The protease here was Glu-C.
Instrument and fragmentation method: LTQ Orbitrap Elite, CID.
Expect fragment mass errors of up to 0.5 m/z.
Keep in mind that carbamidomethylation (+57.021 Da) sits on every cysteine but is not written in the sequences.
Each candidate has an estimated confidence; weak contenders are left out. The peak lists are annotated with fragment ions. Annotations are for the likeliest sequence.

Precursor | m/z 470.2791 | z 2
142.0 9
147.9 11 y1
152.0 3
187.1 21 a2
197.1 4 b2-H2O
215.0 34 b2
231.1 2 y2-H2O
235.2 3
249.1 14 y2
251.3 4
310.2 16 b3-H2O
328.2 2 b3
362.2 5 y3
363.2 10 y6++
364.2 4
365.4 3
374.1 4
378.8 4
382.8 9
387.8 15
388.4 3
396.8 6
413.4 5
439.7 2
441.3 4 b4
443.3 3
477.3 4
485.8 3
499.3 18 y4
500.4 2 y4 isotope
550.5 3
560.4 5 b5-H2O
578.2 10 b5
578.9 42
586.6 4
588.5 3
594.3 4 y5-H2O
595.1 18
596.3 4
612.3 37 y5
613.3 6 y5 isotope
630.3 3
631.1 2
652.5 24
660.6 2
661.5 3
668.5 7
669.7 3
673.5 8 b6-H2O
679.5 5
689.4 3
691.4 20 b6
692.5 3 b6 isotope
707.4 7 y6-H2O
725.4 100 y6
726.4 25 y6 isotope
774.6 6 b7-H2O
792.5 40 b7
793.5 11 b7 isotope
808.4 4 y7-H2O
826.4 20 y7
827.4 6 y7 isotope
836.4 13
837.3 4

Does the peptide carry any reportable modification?
No, none to report.

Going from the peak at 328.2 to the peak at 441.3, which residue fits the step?
A difference of 113.1 is observed; it matches leucine or isoleucine (L/I), residue mass 113.1.

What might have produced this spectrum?
LTILHITE
Confidence in the match: very strong

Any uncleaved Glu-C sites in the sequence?
None present.

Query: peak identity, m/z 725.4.
For m/z 725.4, the assignment is y6: the last 6 residues (ILHITE), charge 1+.

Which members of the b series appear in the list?
b2, b3, b4, b5, b6 and b7.

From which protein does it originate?
RNA polymerase II degradation factor 1 (def1, O43024), residues 110 to 117.